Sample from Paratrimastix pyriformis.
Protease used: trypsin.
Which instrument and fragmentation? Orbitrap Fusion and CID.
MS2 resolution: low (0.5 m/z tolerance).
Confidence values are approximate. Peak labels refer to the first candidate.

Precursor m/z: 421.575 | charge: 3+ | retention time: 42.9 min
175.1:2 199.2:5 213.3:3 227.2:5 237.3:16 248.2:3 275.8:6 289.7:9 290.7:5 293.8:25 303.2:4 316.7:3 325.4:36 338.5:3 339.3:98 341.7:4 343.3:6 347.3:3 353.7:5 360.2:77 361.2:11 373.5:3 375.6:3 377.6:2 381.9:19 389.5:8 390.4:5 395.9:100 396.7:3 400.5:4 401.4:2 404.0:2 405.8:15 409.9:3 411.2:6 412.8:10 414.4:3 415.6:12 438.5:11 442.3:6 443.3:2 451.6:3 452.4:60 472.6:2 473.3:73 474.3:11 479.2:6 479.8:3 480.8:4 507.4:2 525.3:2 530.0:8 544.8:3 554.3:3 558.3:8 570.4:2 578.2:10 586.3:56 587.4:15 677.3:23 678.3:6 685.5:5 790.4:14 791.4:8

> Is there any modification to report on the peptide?
No, none to report.

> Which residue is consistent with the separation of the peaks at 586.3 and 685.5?
The residue matching the gap of 99.2 is valine (V), residue mass 99.1.

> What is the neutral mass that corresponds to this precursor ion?
The expression (m/z − 1.00728) × 3 evaluates to 1261.703 Da.

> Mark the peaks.
175.1 y1
303.2 y2
360.2 y3
473.3 y4
237.3 y4 2+
586.3 y5
293.8 y5 2+
685.5 y6
530.0 y9 2+
558.3 y10 2+
479.2 b4
578.2 b5
289.7 b5 2+
677.3 b6
339.3 b6 2+
790.4 b7
395.9 b7 2+
452.4 b8 2+
480.8 b9 2+
544.8 b10 2+
415.6 prec-H2O 3+
361.2 y3 isotope
474.3 y4 isotope
587.4 y5 isotope
678.3 b6 isotope
791.4 b7 isotope

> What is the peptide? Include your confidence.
{"FGHHVVIIGQR": 0.99}

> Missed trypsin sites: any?
No, none.

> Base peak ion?
m/z 395.9 represents b7 2+, namely the first 7 residues (FGHHVVI), charge 2+.

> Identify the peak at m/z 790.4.
mz=790.4; ion=b7; description=the first 7 residues (FGHHVVI), charge 1+